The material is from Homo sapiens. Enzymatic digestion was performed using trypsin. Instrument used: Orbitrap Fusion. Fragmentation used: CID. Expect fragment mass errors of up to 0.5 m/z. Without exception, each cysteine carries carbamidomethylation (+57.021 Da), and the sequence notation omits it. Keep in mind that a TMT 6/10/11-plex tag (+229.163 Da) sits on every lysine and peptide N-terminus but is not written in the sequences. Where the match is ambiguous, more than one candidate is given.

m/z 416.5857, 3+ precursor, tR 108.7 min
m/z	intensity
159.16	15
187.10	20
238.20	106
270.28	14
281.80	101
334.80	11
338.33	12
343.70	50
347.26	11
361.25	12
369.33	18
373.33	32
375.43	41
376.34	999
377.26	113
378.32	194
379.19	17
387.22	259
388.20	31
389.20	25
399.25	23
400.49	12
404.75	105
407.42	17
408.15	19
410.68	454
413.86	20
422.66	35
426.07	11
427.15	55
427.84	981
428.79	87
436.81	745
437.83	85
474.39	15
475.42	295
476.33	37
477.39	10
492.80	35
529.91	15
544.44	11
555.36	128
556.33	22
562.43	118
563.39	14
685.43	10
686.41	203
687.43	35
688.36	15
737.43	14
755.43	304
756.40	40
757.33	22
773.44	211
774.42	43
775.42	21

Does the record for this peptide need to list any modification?
No, there is none to report.

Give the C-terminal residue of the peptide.
Lysine, K.

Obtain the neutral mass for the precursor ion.
The neutral mass is 1246.735 Da, from (m/z − 1.00728) × 3.

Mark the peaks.
  376.34 y1
  427.84 b6-H2O 2+
  436.81 b6 2+
  410.68 p-H2O 3+
  755.43 b5-H2O
  475.42 y2
  387.22 b5 2+
  773.44 b5
  686.41 b4
  378.32 b5-H2O 2+
  555.36 b3
  562.43 y3
  377.26 y1 isotope
  238.20 y2 2+
  404.75 y5 2+
  281.80 y3 2+
  343.70 b4 2+
  774.42 b5 isotope
  756.40 b5-H2O isotope
  476.33 y2 isotope
  687.43 b4 isotope
  556.33 b3 isotope
  563.39 y3 isotope

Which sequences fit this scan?
#1 LPDMSVK, probability 99%

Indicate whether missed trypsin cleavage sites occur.
None were missed.